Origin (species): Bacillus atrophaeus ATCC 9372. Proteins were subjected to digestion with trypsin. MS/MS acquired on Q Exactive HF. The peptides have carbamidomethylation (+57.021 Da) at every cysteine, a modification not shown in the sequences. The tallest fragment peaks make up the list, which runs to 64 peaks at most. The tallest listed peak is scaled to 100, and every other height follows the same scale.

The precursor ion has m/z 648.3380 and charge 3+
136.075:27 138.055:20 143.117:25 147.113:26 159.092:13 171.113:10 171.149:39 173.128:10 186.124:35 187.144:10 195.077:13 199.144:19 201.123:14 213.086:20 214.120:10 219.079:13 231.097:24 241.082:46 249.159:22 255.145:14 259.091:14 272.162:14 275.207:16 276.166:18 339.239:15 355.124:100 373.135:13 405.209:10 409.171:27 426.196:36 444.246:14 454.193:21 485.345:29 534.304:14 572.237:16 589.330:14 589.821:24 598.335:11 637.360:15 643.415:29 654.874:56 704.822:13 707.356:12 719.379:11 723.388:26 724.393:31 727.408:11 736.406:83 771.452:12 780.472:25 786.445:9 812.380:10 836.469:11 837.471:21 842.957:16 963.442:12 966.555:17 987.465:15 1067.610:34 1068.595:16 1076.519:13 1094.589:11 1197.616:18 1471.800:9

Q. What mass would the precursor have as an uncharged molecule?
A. 1941.992 Da [(m/z − 1.00728) × 3].

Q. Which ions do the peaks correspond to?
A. {"147.113": "y1 +K", "275.207": "y2 +K", "485.345": "y4 +PL", "643.415": "y6 +GT", "780.472": "y7 +H", "966.555": "y8 +W", "1067.610": "y9 +T", "534.304": "y9++", "598.335": "y10++ +Q", "654.874": "y11++ +L", "1471.800": "y12 +Y", "736.406": "y12++", "842.957": "y14++ +NV", "259.091": "b2 +EE", "373.135": "b3 +N", "589.330": "y10-H2O++", "589.821": "y10-NH3++", "727.408": "y12-H2O++", "241.082": "b2-H2O", "355.124": "b3-H2O", "454.193": "b4-H2O", "231.097": "a2", "186.124": "NV-CO internal", "214.120": "NV internal", "339.239": "PLK internal", "136.075": "Y immonium", "159.092": "W immonium"}

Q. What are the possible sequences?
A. EENVYLQTWHGTPLKK - 99%

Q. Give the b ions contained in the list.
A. b2 and b3.

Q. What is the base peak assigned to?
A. The peak at m/z 355.124 comes from b3-H2O, that is, the first 3 residues (EEN), charge 1+ after loss of water.